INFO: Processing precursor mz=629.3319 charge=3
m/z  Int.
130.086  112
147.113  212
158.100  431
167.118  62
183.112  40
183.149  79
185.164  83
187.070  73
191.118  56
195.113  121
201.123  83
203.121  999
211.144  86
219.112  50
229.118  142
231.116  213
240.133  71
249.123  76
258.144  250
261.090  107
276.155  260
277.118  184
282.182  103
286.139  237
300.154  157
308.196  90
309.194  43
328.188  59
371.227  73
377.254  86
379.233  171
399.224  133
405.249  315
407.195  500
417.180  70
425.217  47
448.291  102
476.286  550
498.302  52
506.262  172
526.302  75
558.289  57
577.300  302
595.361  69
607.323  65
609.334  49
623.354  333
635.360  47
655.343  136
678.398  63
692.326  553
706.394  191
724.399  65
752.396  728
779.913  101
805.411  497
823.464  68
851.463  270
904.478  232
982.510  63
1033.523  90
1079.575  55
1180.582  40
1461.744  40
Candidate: MVPPPLAFEVLDAVMEK, very strong, 99%
Molecular formula: C87H140N18O24S2
Monoisotopic mass: 1884.9729 Da
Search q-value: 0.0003
Precursor neutral mass: 1884.974 Da
Matched peaks: 130.086 y1-17 | 147.113 y1 | 167.118 int(PP-28) | 183.149 int(PL-28) | 187.070 int(DA) | 191.118 int(AF-28) | 195.113 int(PP) | 201.123 int(EV-28) | 203.121 a2 | 211.144 int(PL) | 219.112 int(AF) | 229.118 int(EV) | 231.116 b2 | 249.123 int(FE-28) | 258.144 y2-18 | 261.090 int(ME) | 276.155 y2 | 277.118 int(FE) | 282.182 int(PLA) | 286.139 int(DAV) | 300.154 int(LDA) | 308.196 int(PPL) | 328.188 int(VLD) | 379.233 int(PPLA) | 399.224 int(VLDA) | 405.249 int(PPPL) | 407.195 y3 | 417.180 int(DAVM) | 425.217 b4 | 476.286 int(PPPLA) | 506.262 y4 | 526.302 int(PPLAF) | 558.289 int(PLAFE) | 577.300 y5 | 623.354 int(PPPLAF) | 635.360 b6 | 655.343 int(PPLAFE) | 678.398 a7 | 692.326 y6 | 706.394 b7 | 779.913 y14^2 | 805.411 y7 | 904.478 y8 | 982.510 b9 | 1033.523 y9 | 1180.582 y10

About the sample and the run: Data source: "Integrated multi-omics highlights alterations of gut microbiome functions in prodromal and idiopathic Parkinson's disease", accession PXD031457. Fecal proteins reduced (DTT), alkylated (iodoacetamide), SP3 bead clean-up, trypsin digestion, two peptide elution fractions; nanoLC on Acclaim PepMap C18 coupled via TriVersa NanoMate to Q Exactive HF, full MS 350-1550 m/z at 120,000 resolution, label-free. Sample conditions: organism: human gut metagenome; material: feces. Digestion of the proteins employed trypsin. Spectra were acquired on Q Exactive HF.